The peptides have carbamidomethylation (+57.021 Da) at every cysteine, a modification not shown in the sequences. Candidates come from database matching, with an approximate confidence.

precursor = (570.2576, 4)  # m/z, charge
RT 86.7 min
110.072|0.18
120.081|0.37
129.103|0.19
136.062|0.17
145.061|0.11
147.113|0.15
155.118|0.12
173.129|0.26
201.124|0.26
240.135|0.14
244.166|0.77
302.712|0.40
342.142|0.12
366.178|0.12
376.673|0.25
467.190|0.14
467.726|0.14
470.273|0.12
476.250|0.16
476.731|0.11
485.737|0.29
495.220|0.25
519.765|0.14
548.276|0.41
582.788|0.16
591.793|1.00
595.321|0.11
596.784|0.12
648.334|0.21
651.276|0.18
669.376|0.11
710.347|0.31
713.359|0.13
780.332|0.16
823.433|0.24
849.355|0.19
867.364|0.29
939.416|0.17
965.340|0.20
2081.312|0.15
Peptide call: DLHESS[Phospho]FSLSGSQIDDHVPK, probability 0.50; DLHES[Phospho]SFSLSGSQIDDHVPK, probability 0.45
Same sequence; the site is what is uncertain.
Peaks accounted for for the first candidate: [(147.11, "y1+"), (244.17, "y2+"), (595.32, "y5+"), (710.35, "y6+"), (823.43, "y7+"), (476.25, "y8++"), (519.77, "y9++"), (548.28, "y10++"), (591.79, "y11++"), (648.33, "y12++"), (366.18, "b3+"), (495.22, "b4+"), (129.10, "y1-H2O+"), (582.79, "y11-H2O++"), (651.28, "b6-H3PO4+"), (965.34, "b8-H2O+"), (201.12, "a2+"), (145.06, "int. SG"), (467.19, "int. DDHV"), (110.07, "imm. H"), (120.08, "imm. F")]

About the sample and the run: The specimen is from Homo sapiens. Sample conditions: material: brain tissue, perirhinal cortex; clinical group: Alzheimer's disease (Braak stage III-IV); extract: Fe(III)-IMAC phosphopeptide enrichment. The sample was digested using trypsin. How were the spectra acquired? On Q Exactive HF, using HCD.